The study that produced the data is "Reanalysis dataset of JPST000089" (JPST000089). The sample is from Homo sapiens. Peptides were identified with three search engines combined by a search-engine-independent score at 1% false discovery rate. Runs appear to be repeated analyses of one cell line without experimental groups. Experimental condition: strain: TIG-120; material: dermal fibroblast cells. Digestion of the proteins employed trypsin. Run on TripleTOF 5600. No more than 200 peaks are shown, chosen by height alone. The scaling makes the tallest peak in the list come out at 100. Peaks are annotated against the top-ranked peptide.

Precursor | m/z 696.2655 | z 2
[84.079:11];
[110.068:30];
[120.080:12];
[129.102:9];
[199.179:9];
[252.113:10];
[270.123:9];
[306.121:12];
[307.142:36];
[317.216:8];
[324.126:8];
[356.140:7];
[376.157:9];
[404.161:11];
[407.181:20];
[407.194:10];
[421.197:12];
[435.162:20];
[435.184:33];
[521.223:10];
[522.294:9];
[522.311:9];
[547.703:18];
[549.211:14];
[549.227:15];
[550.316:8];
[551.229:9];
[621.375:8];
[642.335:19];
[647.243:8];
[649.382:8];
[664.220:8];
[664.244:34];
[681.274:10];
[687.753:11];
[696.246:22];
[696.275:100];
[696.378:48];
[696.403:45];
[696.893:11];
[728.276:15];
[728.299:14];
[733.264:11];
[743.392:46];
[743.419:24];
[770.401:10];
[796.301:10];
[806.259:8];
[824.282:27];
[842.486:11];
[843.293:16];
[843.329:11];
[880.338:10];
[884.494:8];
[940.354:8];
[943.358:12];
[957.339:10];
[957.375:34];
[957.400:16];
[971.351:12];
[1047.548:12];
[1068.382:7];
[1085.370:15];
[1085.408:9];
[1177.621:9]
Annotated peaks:
y2+ +C[+57.0215]K 307.142
y5+ +C[+57.0215]FN 728.276
y6+ +D 843.329
y7+ +N 957.339
y8++ +H 547.703
b3+ +[-17.0265]-QWH 435.184
b4+ +N 549.227
b5+ +D 664.244
b6+ +C[+57.0215] 824.282
b7+ +F 971.351
b8+ +N 1085.408
y1-H2O+ 129.102
y3-NH3+ 404.161
y4-NH3+ 551.229
y5-NH3++ 356.140
b6-H2O+ 806.259
b8-NH3+ 1068.382
a2+ 270.123
a3+ 407.181
a7+ 943.358
prec-NH3++ 687.753
immonium H 110.068
immonium F 120.080
Proposed peptide: [-17.0265]-QWHNDC[+57.0215]FNC[+57.0215]K
Probability: 99%
Could also be: -
PTMs: cyclisation to pyroglutamate on the N-terminus, carbamidomethylation on C6 and carbamidomethylation on C9
Mass error: -1.3 ppm
Cleavages seen: 7 of 9
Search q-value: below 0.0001
Observed mass: 1390.516 Da